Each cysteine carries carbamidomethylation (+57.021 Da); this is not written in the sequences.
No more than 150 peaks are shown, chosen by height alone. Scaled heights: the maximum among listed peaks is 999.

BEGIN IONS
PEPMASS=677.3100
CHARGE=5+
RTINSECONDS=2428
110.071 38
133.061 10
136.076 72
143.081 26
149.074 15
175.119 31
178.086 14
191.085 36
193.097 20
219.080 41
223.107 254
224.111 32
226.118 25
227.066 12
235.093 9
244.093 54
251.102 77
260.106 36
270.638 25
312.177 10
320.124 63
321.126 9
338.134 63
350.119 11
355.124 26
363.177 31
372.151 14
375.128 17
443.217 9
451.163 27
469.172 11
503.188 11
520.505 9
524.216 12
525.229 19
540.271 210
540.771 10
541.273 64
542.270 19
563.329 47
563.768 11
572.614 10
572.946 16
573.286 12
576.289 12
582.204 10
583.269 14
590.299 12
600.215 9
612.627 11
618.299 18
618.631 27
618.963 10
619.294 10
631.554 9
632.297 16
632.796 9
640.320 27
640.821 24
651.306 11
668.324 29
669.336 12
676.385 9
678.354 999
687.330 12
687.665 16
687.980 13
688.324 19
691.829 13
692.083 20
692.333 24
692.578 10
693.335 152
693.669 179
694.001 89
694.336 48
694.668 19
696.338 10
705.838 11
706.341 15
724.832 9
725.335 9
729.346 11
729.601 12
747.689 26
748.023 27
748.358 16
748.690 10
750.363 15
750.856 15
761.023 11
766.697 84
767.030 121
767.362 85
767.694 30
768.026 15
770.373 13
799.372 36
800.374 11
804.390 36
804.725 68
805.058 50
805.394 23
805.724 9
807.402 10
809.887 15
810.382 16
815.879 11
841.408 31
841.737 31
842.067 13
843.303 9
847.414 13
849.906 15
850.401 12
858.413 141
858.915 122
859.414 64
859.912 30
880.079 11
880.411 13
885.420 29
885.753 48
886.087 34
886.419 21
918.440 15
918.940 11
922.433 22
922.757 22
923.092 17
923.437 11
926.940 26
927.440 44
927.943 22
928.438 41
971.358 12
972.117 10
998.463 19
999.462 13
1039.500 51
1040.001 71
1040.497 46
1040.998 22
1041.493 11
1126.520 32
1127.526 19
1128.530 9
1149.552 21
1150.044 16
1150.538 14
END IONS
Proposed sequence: SYSMMQDQLGYPQHPGLNAHGAAQMQPMHR as its M+1 isotope (prob. 0.90)
PTMs: none | Calculated monoisotopic mass: 3380.5060 Da | Bond coverage: 23 of 29 | Taxon: Homo sapiens | Precursor neutral mass: 3381.514 Da (M+1 peak) | Order taken from the database: S1-Y2, P12-Q13, G16-L17, N18-A19, G21-A22, A23-Q24
Ion assignments:
110.071	H immonium
136.076	Y immonium
143.081	int. AA
175.119	y1+
191.085	int. SM-CO
219.080	int. SM
223.107	a2+
224.111	a2+ 13C
226.118	int. PQ
244.093	int. QD
251.102	b2+
260.106	int. MQ
270.638	y4++
312.177	y2+
320.124	b3-H2O+
321.126	b3-H2O+ 13C
338.134	b3+
350.119	int. SMM
363.177	int. PQH
372.151	int. QDQ
443.217	y3+
451.163	b4-H2O+
469.172	b4+
503.188	int. MQDQ
540.271	y4+
541.273	y4+ 13C
563.768	y10++
572.614	y16+++
572.946	y16+++ 13C
573.286	y16+++ 13C2
582.204	b5-H2O+
590.299	int. PGLNAH
600.215	b5+
618.299	y17+++
618.631	y17+++ 13C
618.963	y17+++ 13C2
619.294	y17+++ 13C3
632.297	y11++
632.796	y11++ 13C
651.306	y5-NH3+
668.324	y5+
693.335	y19+++
693.669	y19+++ 13C
694.001	y19+++ 13C2
694.336	y19+++ 13C3
724.832	y13++
725.335	y13++ 13C
747.689	y20+++
748.023	y20+++ 13C
748.358	y20+++ 13C2
748.690	y20+++ 13C3
766.697	y21+++
767.030	y21+++ 13C
767.362	y21+++ 13C2
767.694	y21+++ 13C3
799.372	y6+
800.374	y6+ 13C
804.390	y22+++
804.725	y22+++ 13C
805.058	y22+++ 13C2
805.394	y22+++ 13C3
809.887	y15++
810.382	y15++ 13C
843.303	b7+
849.906	y16-NH3++
850.401	y16-NH3++ 13C
858.413	y16++
858.915	y16++ 13C
859.414	y16++ 13C2
859.912	y16++ 13C3
885.420	y24+++
885.753	y24+++ 13C
886.087	y24+++ 13C2
886.419	y24+++ 13C3
926.940	y17++
927.440	y17++ 13C
927.943	y17++ 13C2
928.438	y17++ 13C3
971.358	b8+
998.463	y8+
999.462	y8+ 13C
1039.500	y19++
1040.001	y19++ 13C
1040.497	y19++ 13C2
1040.998	y19++ 13C3
1126.520	y10+
1127.526	y10+ 13C
1128.530	y10+ 13C2
1149.552	y21++
1150.044	y21++ 13C
1150.538	y21++ 13C2

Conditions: The material is from Homo sapiens. MS2 fragmentation method: HCD.